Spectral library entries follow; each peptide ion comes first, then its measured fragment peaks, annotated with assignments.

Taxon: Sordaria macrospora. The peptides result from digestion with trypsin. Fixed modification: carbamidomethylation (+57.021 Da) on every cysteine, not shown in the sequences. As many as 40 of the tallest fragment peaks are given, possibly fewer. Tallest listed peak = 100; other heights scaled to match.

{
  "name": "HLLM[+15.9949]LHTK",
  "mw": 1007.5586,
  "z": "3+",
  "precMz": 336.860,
  "peaks": [[75.426, 4], [75.539, 4], [79.009, 3], [80.918, 5], [84.081, 32, "immonium K-NH3"], [86.097, 65, "immonium L/I"], [86.579, 4], [95.453, 5], [95.515, 5], [100.677, 3], [110.072, 100, "immonium H"], [111.456, 4], [126.428, 4], [126.442, 4], [126.468, 4], [129.102, 24, "y1-H2O"], [130.085, 5, "y1-NH3"], [132.630, 3], [147.112, 7, "y1"], [197.886, 18], [199.180, 9], [223.155, 18, "a2"], [239.113, 9, "int. HT"], [248.159, 19, "y2"], [251.150, 48, "b2"], [301.797, 15], [301.839, 6], [346.223, 15, "b3-H2O"], [364.234, 22, "b3"], [367.209, 9, "y3-H2O"], [385.221, 12, "y3"], [447.268, 19, "b4-CH4SO"], [498.303, 6, "y4"], [581.337, 7, "y5-CH4SO"]]
}
Confidence in the match: 99%

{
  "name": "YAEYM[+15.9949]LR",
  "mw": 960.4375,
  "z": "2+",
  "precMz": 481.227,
  "peaks": [[70.064, 4], [84.045, 2, "immonium E-H2O"], [84.081, 2], [86.097, 4, "immonium L/I"], [102.055, 3, "immonium E"], [117.066, 1], [119.049, 2], [120.081, 3], [129.102, 4], [136.076, 100, "immonium Y"], [147.044, 2], [175.119, 6, "y1"], [184.072, 2], [201.087, 3, "int. AE"], [207.113, 54, "a2"], [209.093, 3], [235.107, 18, "b2"], [288.203, 5, "y2"], [323.172, 1], [335.134, 4], [364.154, 3, "b3"], [371.242, 2, "y3-CH4SO"], [392.158, 2], [422.137, 3], [435.240, 3, "y3"], [534.303, 13, "y4-CH4SO"], [598.302, 14, "y4"], [645.336, 4], [663.347, 32, "y5-CH4SO"], [709.330, 2, "y5-H2O"], [727.345, 21, "y5"], [734.382, 21, "y6-CH4SO"], [798.384, 14, "y6"]]
}
Confidence in the match: 99%

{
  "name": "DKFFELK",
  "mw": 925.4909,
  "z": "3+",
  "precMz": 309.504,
  "peaks": [[84.045, 9, "immonium E-H2O"], [84.081, 22, "immonium K-NH3"], [86.097, 6, "immonium L/I"], [88.040, 6, "a1"], [101.108, 1, "immonium K"], [102.055, 17, "immonium E"], [120.081, 100, "immonium F"], [129.102, 28, "y1-H2O"], [130.050, 3], [130.066, 2], [130.086, 21, "y1-NH3"], [147.113, 31, "y1"], [165.102, 1], [197.129, 5], [197.556, 2], [209.092, 6], [215.139, 3], [225.630, 1], [226.118, 7, "b2-H2O"], [231.149, 3], [242.186, 2, "y2-H2O"], [244.129, 8, "b2"], [260.197, 14, "y2"], [267.148, 3], [286.155, 4], [297.122, 2], [304.166, 4], [314.151, 7], [329.148, 9], [346.177, 5], [355.176, 2], [356.160, 4], [371.229, 30, "y3-H2O"], [373.187, 8, "b3-H2O"], [374.171, 2, "b3-NH3"], [389.241, 6, "y3"], [391.197, 13, "b3"], [433.223, 1], [500.284, 2], [538.265, 4, "b4"]]
}
Confidence in the match: 99%

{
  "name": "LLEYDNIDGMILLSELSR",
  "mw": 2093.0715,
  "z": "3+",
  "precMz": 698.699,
  "peaks": [[158.093, 2, "y1-NH3"], [175.119, 11, "y1"], [198.480, 5], [199.180, 23, "a2"], [223.462, 2], [227.176, 15, "b2"], [262.151, 9, "y2"], [301.805, 8], [304.096, 2, "int. DGM"], [317.176, 4], [330.166, 3, "int. LSE"], [356.216, 3, "b3"], [358.211, 2, "y3-NH3"], [375.184, 2], [375.231, 13, "y3"], [413.611, 2], [447.296, 2], [504.276, 18, "y4"], [573.300, 2, "y5-H2O"], [591.310, 100, "y5"], [607.269, 3], [631.723, 3], [704.392, 96, "y6"], [731.317, 3, "b6-NH3"], [748.349, 4, "b6"], [817.482, 82, "y7"], [899.446, 3], [930.552, 10, "y8"], [931.573, 7], [1016.462, 4, "b9-NH3"], [1033.466, 5, "b9"], [1034.479, 13], [1051.430, 3], [1137.538, 3], [1164.512, 11, "b10"], [1165.501, 12], [1234.652, 5], [1277.588, 4, "b11"], [1278.602, 6, "b11 M+1"], [1406.583, 3]]
}
Confidence in the match: 99%